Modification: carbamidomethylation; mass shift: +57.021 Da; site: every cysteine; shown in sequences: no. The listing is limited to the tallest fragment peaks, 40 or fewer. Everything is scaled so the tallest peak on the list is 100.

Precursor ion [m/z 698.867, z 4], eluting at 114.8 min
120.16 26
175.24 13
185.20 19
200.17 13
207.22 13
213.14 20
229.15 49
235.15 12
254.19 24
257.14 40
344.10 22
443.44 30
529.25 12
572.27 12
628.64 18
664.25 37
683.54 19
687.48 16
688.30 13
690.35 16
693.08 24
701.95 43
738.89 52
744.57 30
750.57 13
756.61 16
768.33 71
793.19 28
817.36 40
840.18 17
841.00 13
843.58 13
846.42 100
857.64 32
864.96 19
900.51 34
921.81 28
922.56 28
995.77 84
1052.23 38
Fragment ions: 175.24 -> y1 +R, 443.44 -> y8++, 693.08 -> y12++, 793.19 -> y14++ +SL, 529.25 -> y14+++, 857.64 -> y15++ +E, 572.27 -> y15+++, 921.81 -> y16++ +E, 995.77 -> y17++ +F, 664.25 -> y17+++, 1052.23 -> y18++ +L, 701.95 -> y18+++, 744.57 -> y19+++ +Q, 768.33 -> y20+++ +A, 817.36 -> y21+++ +F, 846.42 -> y22+++ +S, 257.14 -> b2 +(+26.02)-TE, 344.10 -> b3 +S, 690.35 -> b6 +FAQ, 229.15 -> a2, 120.16 -> imm F
Call: (+26.02)-TESFAQLFEESLKEIETRPGSIVR
Certainty: medium, 70%
Next best: another sequence or form - very low, 30%

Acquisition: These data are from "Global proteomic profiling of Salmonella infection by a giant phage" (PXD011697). This sample is of Salmonella phage SPN3US origin. Sample conditions: material: cells; medium: M9CA medium with glucose. Digestion protease: trypsin. MS instrument: Orbitrap Fusion Lumos. Fragment masses are of low resolution, good to about 0.5 m/z.